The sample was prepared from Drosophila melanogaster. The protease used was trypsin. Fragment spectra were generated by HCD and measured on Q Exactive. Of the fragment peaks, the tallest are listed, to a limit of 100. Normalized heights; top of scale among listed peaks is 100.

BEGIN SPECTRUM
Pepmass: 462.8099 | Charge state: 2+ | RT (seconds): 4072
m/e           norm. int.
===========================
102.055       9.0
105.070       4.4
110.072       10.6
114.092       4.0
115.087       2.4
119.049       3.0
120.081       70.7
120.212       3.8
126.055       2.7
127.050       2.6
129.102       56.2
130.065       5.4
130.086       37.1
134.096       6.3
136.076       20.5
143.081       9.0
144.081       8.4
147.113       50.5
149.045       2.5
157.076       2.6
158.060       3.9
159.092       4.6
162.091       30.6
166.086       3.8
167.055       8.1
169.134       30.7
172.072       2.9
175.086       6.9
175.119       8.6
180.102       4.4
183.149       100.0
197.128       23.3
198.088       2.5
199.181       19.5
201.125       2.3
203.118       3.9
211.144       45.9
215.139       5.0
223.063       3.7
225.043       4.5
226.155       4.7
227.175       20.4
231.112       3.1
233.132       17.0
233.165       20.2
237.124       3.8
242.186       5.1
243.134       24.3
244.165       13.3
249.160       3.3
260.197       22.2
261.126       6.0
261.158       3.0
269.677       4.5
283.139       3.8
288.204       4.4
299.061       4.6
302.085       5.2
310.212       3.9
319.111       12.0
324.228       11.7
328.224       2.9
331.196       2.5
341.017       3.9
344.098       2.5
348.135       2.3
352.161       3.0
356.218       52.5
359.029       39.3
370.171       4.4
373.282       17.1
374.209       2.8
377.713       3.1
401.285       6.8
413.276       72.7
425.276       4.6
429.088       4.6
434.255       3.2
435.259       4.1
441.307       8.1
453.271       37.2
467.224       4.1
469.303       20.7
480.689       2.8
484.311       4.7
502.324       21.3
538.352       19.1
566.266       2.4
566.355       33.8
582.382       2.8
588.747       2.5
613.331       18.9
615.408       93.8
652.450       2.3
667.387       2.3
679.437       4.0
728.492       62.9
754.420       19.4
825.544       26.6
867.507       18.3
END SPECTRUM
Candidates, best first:
1. VPIIELIK (confidence 99%)
Modifications: none
Mass error: -0.3 ppm
Explained intensity: 48%
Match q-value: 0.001
Organism: Drosophila melanogaster
Neutral mass: 923.605 Da
Order not shown by the fragments: none
Peak identities:
147.113  y(1)
260.197  y(2)
373.282  y(3)
502.324  y(4)
615.408  y(5)
728.492  y(6)
825.544  y(7)
413.276  y(7)^2+
197.128  b(2)
310.212  b(3)
129.102  y(1)-H2O
130.086  y(1)-NH3
242.186  y(2)-H2O
484.311  y(4)-H2O
169.134  a(2)
324.228  PII internal
356.218  IIE internal
453.271  PIIE internal
469.303  IIEL internal
566.355  PIIEL internal
679.437  PIIELI internal
102.055  immonium E